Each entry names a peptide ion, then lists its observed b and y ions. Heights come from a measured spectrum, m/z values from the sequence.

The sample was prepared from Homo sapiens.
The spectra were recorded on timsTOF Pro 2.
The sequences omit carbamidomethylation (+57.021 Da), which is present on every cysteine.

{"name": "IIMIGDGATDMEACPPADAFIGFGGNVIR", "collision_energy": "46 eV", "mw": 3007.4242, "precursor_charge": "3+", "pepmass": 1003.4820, "Mz": [227.175, 288.203, 471.300, 615.357, 717.380, 762.426, 765.907, 771.407, 819.447, 845.922, 872.455, 932.531, 987.482, 1079.600, 1118.522, 1119.520, 1150.637, 1265.664, 1318.602, 1433.754, 1478.632, 1530.806, 1690.837], "intensity": [80, 79, 68, 77, 74, 60, 67, 38, 52, 100, 56, 56, 81, 24, 44, 41, 54, 31, 34, 31, 7, 69, 51], "ann": ["b2", "y2", "b4", "y6", "y14++", "y7", "y15++", "b8", "y8", "y16++", "b9", "y9", "b10", "y10", "b11", "y21++", "y11", "y12", "b13", "y14", "b14", "y15", "y16"]}

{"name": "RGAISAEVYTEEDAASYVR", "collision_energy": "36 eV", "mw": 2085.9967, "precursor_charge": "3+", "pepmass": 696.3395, "Mz": [485.283, 524.283, 556.320, 595.320, 666.357, 685.363, 781.384, 782.368, 784.431, 910.427, 947.495, 1039.469, 1048.542, 1140.517], "intensity": [26, 61, 58, 50, 46, 82, 11, 31, 42, 5, 21, 27, 19, 100], "ann": ["b5", "y4", "b6", "y5", "y6", "b7", "y7", "b15++", "b8", "y8", "b9", "y9", "b10", "y10"]}

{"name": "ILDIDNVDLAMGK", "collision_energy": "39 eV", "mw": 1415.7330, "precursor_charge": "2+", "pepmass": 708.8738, "Mz": [227.175, 335.175, 342.202, 406.212, 455.286, 519.296, 570.313, 634.323, 684.356, 733.391, 783.425, 847.434, 898.452, 962.461, 1075.545, 1082.573, 1190.572, 1303.656], "intensity": [31, 38, 98, 79, 39, 40, 39, 80, 28, 24, 44, 100, 38, 64, 51, 33, 41, 36], "ann": ["b2", "y3", "b3", "y4", "b4", "y5", "b5", "y6", "b6", "y7", "b7", "y8", "b8", "y9", "y10", "b10", "y11", "y12"]}

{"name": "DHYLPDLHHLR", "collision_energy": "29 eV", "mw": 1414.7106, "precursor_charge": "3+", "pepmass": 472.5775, "Mz": [253.093, 288.203, 425.262, 444.246, 529.241, 562.321, 626.293, 675.405, 741.320, 790.432, 887.485], "intensity": [100, 73, 72, 87, 72, 78, 43, 53, 73, 68, 35], "ann": ["b2", "y2", "y3", "y7++", "b4", "y4", "b5", "y5", "b6", "y6", "y7"]}

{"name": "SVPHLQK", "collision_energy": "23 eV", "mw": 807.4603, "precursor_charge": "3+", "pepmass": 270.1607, "Mz": [267.655, 275.171, 388.255, 525.314, 622.367], "intensity": [6, 100, 38, 33, 36], "ann": ["b5++", "y2", "y3", "y4", "y5"]}

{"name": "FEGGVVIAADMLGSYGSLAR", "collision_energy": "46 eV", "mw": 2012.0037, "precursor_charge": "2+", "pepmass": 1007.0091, "Mz": [246.156, 334.140, 391.161, 446.272, 490.230, 503.294, 589.298, 666.357, 702.382, 753.389, 773.419, 810.410, 844.456, 923.495, 959.483, 1054.535, 1090.524, 1169.562, 1203.608, 1240.599, 1311.636, 1347.661, 1424.720, 1523.789, 1622.857, 1654.778], "intensity": [23, 27, 21, 17, 23, 41, 47, 57, 91, 32, 40, 100, 7, 81, 19, 13, 22, 61, 22, 44, 49, 6, 17, 18, 9, 6], "ann": ["y2", "b3", "b4", "y4", "b5", "y5", "b6", "y6", "b7", "y7", "b8", "y8", "b9", "y9", "b10", "y10", "b11", "y11", "b12", "y12", "y13", "b14", "y14", "y15", "y16", "b17"]}

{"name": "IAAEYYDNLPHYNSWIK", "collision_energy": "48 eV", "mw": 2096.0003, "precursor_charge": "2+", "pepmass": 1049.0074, "Mz": [548.271, 647.351, 711.335, 810.414, 947.473, 1044.526, 1053.489, 1157.610, 1386.680], "intensity": [49, 100, 38, 43, 44, 60, 57, 73, 36], "ann": ["b5", "y5", "b6", "y6", "y7", "y8", "b9", "y9", "y11"]}

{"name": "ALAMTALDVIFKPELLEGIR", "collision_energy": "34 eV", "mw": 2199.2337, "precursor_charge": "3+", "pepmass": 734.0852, "Mz": [256.166, 463.769, 488.254, 527.816, 559.291, 601.351, 657.893, 672.375, 700.435, 707.427, 764.940, 787.402, 821.482, 857.001, 907.525, 926.531, 928.516, 973.045, 999.554, 1008.564, 1054.625, 1065.106, 1201.694, 1314.778], "intensity": [61, 42, 30, 30, 34, 57, 35, 22, 30, 52, 46, 28, 56, 51, 73, 63, 61, 100, 34, 49, 49, 30, 5, 31], "ann": ["b3", "y8++", "b5", "y9++", "b6", "y10++", "y11++", "b7", "y6", "y12++", "y13++", "b8", "y14++", "y15++", "y16++", "y8", "b17++", "y17++", "b10", "y18++", "y9", "y19++", "y10", "y11"]}

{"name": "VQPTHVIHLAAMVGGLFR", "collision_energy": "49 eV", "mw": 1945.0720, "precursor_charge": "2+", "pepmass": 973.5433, "Mz": [435.271, 549.314, 563.294, 648.383, 662.362, 775.446, 779.423, 850.460, 912.505, 921.497, 1025.589, 1034.582, 1171.641, 1284.724, 1298.704], "intensity": [34, 52, 50, 66, 39, 66, 66, 39, 66, 98, 100, 57, 18, 61, 42], "ann": ["y3", "y5", "b5", "y6", "b6", "b7", "y7", "y8", "b8", "y9", "b9", "y10", "y11", "y12", "b12"]}

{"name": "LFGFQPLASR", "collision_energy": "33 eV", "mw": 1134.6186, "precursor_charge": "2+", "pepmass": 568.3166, "Mz": [261.160, 262.151, 318.181, 333.188, 446.272, 465.250, 543.325, 593.308, 671.383, 690.361, 803.445, 818.452, 874.482, 875.473, 1022.542], "intensity": [32, 24, 17, 20, 24, 16, 100, 16, 52, 25, 19, 29, 3, 86, 31], "ann": ["b2", "y2", "b3", "y3", "y4", "b4", "y5", "b5", "y6", "b6", "b7", "y7", "b8", "y8", "y9"]}